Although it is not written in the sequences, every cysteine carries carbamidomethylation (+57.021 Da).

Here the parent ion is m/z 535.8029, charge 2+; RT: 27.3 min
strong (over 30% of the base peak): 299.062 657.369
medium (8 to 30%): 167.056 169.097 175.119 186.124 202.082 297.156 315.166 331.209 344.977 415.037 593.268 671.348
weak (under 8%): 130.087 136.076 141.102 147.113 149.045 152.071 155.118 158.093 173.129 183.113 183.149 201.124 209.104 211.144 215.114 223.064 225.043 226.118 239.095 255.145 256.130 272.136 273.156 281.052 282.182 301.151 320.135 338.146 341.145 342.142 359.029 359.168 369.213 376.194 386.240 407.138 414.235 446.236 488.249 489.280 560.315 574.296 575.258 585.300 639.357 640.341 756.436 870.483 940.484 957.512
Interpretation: ISNVPAISNR
Certainty: 99%
Modified residues: none
Elemental formula: C45H79N15O15
Monoisotopic mass: 1069.5880 Da
Precursor mass error: +3.0 ppm
Cleavages seen: 8 of 9
From protein: Proline and arginine rich end leucine rich repeat protein (PRELP, A0A5F5PMQ1)
Location: 322-331
Order not fixed by the main ion series: S8-N9
Explained peaks: int(PA-CO) = 141.102, y1-NH3 = 158.093, int(PA) = 169.097, a2 = 173.129, y1 = 175.119, b2-H2O = 183.113, b2 = 201.124, int(SN) = 202.082, y2-NH3 = 272.136, int(PAI) = 282.182, b3-H2O = 297.156, int(SNV) = 301.151, b3 = 315.166, y3-NH3 = 359.168, int(PAIS) = 369.213, y3 = 376.194, a4 = 386.240, b4 = 414.235, y4 = 489.280, y5 = 560.315, y6-H2O = 639.357, y6-NH3 = 640.341, y6 = 657.369, y7 = 756.436, y8 = 870.483, y9-NH3 = 940.484, y9 = 957.512

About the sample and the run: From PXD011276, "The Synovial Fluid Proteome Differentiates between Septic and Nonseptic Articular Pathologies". The sample analysed here came from Equus caballus. Conditions of this sample: material: synovial fluid; health: healthy; collection: post mortem, abattoir; extract: ProteoMiner low-abundance protein enrichment, on-bead tryptic digest. Proteins were digested with trypsin. The measurements were made on Q Exactive.